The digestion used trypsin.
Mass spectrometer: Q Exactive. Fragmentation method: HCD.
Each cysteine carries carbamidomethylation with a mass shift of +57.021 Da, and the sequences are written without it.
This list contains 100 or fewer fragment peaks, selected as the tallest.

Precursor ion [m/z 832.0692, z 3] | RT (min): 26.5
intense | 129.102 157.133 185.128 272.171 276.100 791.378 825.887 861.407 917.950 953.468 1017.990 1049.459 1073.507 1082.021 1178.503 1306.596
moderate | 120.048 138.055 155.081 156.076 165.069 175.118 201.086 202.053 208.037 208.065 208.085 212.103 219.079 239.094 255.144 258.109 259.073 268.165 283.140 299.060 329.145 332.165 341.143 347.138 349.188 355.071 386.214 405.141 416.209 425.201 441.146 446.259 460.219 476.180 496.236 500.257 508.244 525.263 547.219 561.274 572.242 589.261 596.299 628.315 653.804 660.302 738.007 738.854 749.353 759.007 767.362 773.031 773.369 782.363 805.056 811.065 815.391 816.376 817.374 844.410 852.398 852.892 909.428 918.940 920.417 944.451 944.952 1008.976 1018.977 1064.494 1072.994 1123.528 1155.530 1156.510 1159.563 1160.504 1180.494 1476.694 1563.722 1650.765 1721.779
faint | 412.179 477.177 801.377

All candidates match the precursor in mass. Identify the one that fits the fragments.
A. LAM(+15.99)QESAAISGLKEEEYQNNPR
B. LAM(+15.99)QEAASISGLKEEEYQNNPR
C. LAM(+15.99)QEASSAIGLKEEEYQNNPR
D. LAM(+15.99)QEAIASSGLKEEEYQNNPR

D (LAM(+15.99)QEAIASSGLKEEEYQNNPR). The matched b and y ions number 24 for A, 26 for B, 24 for C and 31 for D.

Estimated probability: 0.99
Fragment ions:
y15^2: 861.407
y17^2: 953.468
y18^2: 1017.990
y9: 1178.503
y16^2: 917.950
y19-NH3^2: 1073.507
b2: 185.128
y19^2: 1082.021
y14^2: 825.887
y8: 1049.459
M(+15.99)Q internal: 276.100
y6: 791.378
a2: 157.133
y10: 1306.596
y2: 272.171
QEA internal: 329.145
y7: 920.417
y5: 628.315
AM(+15.99)QE internal: 476.180
y10^2: 653.804
b3: 332.165
M(+15.99)QE internal: 405.141
AM(+15.99) internal: 219.079
y13^2: 782.363
y4: 500.257
y13-H2O^2: 773.369
y12: 1476.694
y12^2: 738.854
b6: 660.302
y15: 1721.779
b5: 589.261
y18-H2O^2: 1008.976
b3-CH4SO: 268.165
y3: 386.214
y14: 1650.765
y19-H2O^2: 1072.994
NP internal: 212.103
AM(+15.99)Q internal: 347.138
b4: 460.219
y15-NH3^2: 852.892
y13: 1563.722
y17-NH3^2: 944.952
y20^2: 1155.530
b5-CH4SO: 525.263
b5-NH3: 572.242
y20-CH4SO^2: 1123.528
b16^2: 852.398
QE internal: 258.109
y9-H2O: 1160.504
y2-NH3: 255.144
b6-CH4SO: 596.299
y14-NH3^2: 817.374
y1: 175.118
EA internal: 201.086
b8: 844.410
y16-NH3^2: 909.428
y17-H2O^2: 944.451